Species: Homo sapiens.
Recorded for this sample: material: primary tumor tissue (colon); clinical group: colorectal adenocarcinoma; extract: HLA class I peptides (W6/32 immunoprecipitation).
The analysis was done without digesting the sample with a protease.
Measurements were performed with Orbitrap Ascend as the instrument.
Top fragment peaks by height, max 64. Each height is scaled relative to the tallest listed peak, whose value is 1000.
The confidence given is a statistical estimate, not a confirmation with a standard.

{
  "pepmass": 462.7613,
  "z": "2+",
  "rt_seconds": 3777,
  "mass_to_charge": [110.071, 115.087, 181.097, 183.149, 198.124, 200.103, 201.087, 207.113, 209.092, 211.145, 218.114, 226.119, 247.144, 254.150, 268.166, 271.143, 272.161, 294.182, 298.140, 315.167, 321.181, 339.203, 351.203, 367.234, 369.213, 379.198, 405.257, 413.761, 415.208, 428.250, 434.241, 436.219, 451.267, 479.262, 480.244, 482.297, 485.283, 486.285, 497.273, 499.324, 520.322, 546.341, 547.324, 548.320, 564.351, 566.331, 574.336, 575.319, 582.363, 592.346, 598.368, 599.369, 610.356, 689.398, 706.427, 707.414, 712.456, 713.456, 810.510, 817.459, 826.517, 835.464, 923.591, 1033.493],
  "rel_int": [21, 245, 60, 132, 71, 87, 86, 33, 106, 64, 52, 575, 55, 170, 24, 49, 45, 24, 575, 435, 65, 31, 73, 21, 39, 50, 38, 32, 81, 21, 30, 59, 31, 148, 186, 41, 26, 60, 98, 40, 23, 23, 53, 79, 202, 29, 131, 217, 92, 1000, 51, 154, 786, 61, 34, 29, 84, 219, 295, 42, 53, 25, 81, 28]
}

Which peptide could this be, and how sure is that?
1) QPLGTLPQA, 99%

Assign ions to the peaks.
218.114 [y2]; 315.167 [y3]; 428.250 [y4]; 226.119 [b2]; 339.203 [b3]; 497.273 [b5]; 610.356 [b6]; 707.414 [b7]; 835.464 [b8]; 200.103 [y2-H2O]; 201.087 [y2-NH3]; 298.140 [y3-NH3]; 209.092 [b2-NH3]; 379.198 [b4-NH3]; 479.262 [b5-H2O]; 480.244 [b5-NH3]; 592.346 [b6-H2O]; 689.398 [b7-H2O]; 817.459 [b8-H2O]; 198.124 [a2]; 582.363 [a6]; 183.149 [int. PL-CO]; 211.145 [int. PL]; 254.150 [int. LGT-H2O]; 268.166 [int. PLG]; 272.161 [int. LGT]; 369.213 [int. PLGT]; 482.297 [int. PLGTL]

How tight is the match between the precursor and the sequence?
Compared with the calculated m/z (462.7611), the error amounts to +0.4 ppm.

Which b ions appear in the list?
b2, b3, b5, b6, b7 and b8.

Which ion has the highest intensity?
m/z 592.346 is labelled b6-H2O, which refers to the first 6 residues (QPLGTL), charge 1+ after loss of water.